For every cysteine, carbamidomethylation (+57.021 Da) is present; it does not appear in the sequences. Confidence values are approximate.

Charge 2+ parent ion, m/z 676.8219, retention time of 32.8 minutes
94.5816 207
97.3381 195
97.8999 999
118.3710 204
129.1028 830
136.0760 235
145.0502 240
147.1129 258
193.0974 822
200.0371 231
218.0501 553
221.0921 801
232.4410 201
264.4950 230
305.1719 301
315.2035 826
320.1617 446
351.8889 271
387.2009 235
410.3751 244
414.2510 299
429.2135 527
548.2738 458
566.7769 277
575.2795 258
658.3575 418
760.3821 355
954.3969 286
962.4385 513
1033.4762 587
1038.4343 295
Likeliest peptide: GYVASN(+0.98)SKDDPAK
Conf.: 0.98
PTMs: deamidation on N6
Calculated mass: 1351.6256 Da
Error: +2.7 ppm
Backbone bonds with an ion: 6 of 12
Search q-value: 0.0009
Precursor neutral mass: 1351.629 Da
Residues whose order the peaks leave open: G1-Y2, S5-N6, S7-D10, P11-A12
What each peak is:
147.1129,y1 +K
315.2035,y3 +PA
760.3821,y7
962.4385,y9 +SN(+0.98)
1033.4762,y10 +A
566.7769,y11 2+ +V
221.0921,b2 +GY
320.1617,b3 +V
1038.4343,b10
129.1028,y1-H2O
193.0974,a2
136.0760,immonium Y

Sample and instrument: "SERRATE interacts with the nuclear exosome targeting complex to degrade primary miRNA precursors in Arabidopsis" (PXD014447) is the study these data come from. Sample from Arabidopsis thaliana. For digestion, trypsin was used. The instrument used was Q Exactive.